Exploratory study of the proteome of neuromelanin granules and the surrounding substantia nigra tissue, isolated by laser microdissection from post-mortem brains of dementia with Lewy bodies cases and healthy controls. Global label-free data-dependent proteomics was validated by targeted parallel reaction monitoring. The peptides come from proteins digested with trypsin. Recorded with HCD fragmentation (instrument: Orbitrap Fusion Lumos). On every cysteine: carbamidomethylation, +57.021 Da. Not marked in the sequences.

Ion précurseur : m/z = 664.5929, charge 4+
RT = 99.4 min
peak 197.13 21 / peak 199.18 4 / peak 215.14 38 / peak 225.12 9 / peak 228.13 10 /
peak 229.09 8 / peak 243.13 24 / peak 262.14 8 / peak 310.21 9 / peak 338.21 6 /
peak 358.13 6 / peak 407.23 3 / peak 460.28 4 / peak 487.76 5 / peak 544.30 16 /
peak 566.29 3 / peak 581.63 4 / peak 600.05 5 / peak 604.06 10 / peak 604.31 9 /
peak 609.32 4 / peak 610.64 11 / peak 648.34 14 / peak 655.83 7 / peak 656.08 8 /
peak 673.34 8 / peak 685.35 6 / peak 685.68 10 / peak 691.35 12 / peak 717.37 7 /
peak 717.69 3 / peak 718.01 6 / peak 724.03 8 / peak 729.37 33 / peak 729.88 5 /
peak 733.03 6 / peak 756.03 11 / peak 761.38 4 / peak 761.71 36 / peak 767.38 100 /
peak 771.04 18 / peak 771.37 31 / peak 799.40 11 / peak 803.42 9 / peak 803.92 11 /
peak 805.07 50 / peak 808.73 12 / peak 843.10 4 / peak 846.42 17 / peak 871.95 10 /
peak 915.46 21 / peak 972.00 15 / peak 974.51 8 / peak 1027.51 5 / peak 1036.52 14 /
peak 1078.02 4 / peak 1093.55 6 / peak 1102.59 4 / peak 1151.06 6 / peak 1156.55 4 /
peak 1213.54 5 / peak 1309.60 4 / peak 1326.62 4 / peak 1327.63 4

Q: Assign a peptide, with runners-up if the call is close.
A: ELINNELSHFLEEIKEQEVVDK
ID confidence: firm
Alternatives: none

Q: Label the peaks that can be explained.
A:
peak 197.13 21 [?] / peak 199.18 4 [?] / peak 215.14 38 [a2] / peak 225.12 9 [b2-H2O] / peak 228.13 10 [int. IN] /
peak 229.09 8 [int. NN] / peak 243.13 24 [b2] / peak 262.14 8 [y2] / peak 310.21 9 [?] / peak 338.21 6 [b3-H2O] /
peak 358.13 6 [int. NNE] / peak 407.23 3 [?] / peak 460.28 4 [y4] / peak 487.76 5 [y8(2+)] / peak 544.30 16 [y9(2+)] /
peak 566.29 3 [b5-H2O] / peak 581.63 4 [y14(3+)] / peak 600.05 5 [?] / peak 604.06 10 [y20(4+)] / peak 604.31 9 [y20(4+) 13C] /
peak 609.32 4 [?] / peak 610.64 11 [y15(3+)] / peak 648.34 14 [y16(3+)] / peak 655.83 7 [b11(2+)] / peak 656.08 8 [?] /
peak 673.34 8 [y11(2+)] / peak 685.35 6 [?] / peak 685.68 10 [?] / peak 691.35 12 [y17(3+)] / peak 717.37 7 [y6] /
peak 717.69 3 [?] / peak 718.01 6 [?] / peak 724.03 8 [?] / peak 729.37 33 [y18(3+)] / peak 729.88 5 [y12(2+)] /
peak 733.03 6 [?] / peak 756.03 11 [?] / peak 761.38 4 [?] / peak 761.71 36 [?] / peak 767.38 100 [y19(3+)] /
peak 771.04 18 [?] / peak 771.37 31 [?] / peak 799.40 11 [?] / peak 803.42 9 [y13(2+)] / peak 803.92 11 [y13(2+) 13C] /
peak 805.07 50 [y20(3+)] / peak 808.73 12 [?] / peak 843.10 4 [?] / peak 846.42 17 [y7] / peak 871.95 10 [y14(2+)] /
peak 915.46 21 [y15(2+)] / peak 972.00 15 [y16(2+)] / peak 974.51 8 [y8] / peak 1027.51 5 [y17-H2O(2+)] / peak 1036.52 14 [y17(2+)] /
peak 1078.02 4 [?] / peak 1093.55 6 [y18(2+)] / peak 1102.59 4 [?] / peak 1151.06 6 [?] / peak 1156.55 4 [?] /
peak 1213.54 5 [?] / peak 1309.60 4 [?] / peak 1326.62 4 [?] / peak 1327.63 4 [?]